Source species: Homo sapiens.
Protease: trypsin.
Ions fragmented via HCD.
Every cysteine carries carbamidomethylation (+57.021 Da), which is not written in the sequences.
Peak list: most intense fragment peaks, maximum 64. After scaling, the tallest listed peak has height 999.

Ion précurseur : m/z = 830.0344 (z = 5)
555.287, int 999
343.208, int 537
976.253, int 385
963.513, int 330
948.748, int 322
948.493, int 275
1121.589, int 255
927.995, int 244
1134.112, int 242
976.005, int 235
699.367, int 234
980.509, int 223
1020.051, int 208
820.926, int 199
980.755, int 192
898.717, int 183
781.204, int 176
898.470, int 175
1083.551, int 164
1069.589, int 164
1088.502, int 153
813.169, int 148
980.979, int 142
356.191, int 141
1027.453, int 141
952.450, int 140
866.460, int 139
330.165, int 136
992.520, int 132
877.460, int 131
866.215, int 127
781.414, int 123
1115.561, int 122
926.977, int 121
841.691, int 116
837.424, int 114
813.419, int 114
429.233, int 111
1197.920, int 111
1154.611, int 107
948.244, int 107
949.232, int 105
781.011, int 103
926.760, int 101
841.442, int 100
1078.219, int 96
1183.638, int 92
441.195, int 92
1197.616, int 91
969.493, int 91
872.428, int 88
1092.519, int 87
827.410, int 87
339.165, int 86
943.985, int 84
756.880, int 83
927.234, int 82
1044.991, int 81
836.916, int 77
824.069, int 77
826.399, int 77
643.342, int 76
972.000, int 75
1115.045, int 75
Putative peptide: NIQSLEVIGKGTHCNQVEVIATLKDGRKICLDPDAPR via the M+1 peak
Assignment confidence: weak, 50%
Runners-up: NIQSLEVIGKGTHCN[Deamidated]QVEVIATLKDGRKICLDPDAPR [very weak, 15%]; NIQSLEVIGKGTHCNQ[Deamidated]VEVIATLKDGRKICLDPDAPR [very weak, 15%]
From protein: Platelet basic protein (PPBP, P02775)
Neutral mass: 4145.136 Da (M+1 peak)
Assignments (top candidate):
555.287, int 999 "y(5)"
343.208, int 537 "y(3)"
976.253, int 385 "unassigned"
963.513, int 330 "y(17)^2"
948.748, int 322 "unassigned"
948.493, int 275 "unassigned"
1121.589, int 255 "b(30)^3"
927.995, int 244 "y(16)^2"
1134.112, int 242 "y(20)^2"
976.005, int 235 "unassigned"
699.367, int 234 "y(12)^2"
980.509, int 223 "unassigned"
1020.051, int 208 "y(18)^2"
820.926, int 199 "y(14)^2"
980.755, int 192 "unassigned"
898.717, int 183 "unassigned"
781.204, int 176 "unassigned"
898.470, int 175 "unassigned"
1083.551, int 164 "y(29)^3"
1069.589, int 164 "y(19)^2"
1088.502, int 153 "unassigned"
813.169, int 148 "unassigned"
980.979, int 142 "unassigned"
356.191, int 141 "b(3)"
1027.453, int 141 "unassigned"
952.450, int 140 "unassigned"
866.460, int 139 "unassigned"
330.165, int 136 "int SLE"
992.520, int 132 "unassigned"
877.460, int 131 "y(15)^2"
866.215, int 127 "unassigned"
781.414, int 123 "unassigned"
1115.561, int 122 "unassigned"
926.977, int 121 "unassigned"
841.691, int 116 "unassigned"
837.424, int 114 "unassigned"
813.419, int 114 "unassigned"
429.233, int 111 "int SLEV"
1197.920, int 111 "unassigned"
1154.611, int 107 "unassigned"
948.244, int 107 "unassigned"
949.232, int 105 "unassigned"
781.011, int 103 "unassigned"
926.760, int 101 "unassigned"
841.442, int 100 "unassigned"
1078.219, int 96 "unassigned"
1183.638, int 92 "y(21)^2"
441.195, int 92 "int LDPD"
1197.616, int 91 "b(32)^3"
969.493, int 91 "unassigned"
872.428, int 88 "unassigned"
1092.519, int 87 "unassigned"
827.410, int 87 "unassigned"
339.165, int 86 "b(3)-17"
943.985, int 84 "unassigned"
756.880, int 83 "y(13)^2"
927.234, int 82 "unassigned"
1044.991, int 81 "unassigned"
836.916, int 77 "unassigned"
824.069, int 77 "unassigned"
826.399, int 77 "b(15)^2"
643.342, int 76 "unassigned"
972.000, int 75 "unassigned"
1115.045, int 75 "unassigned"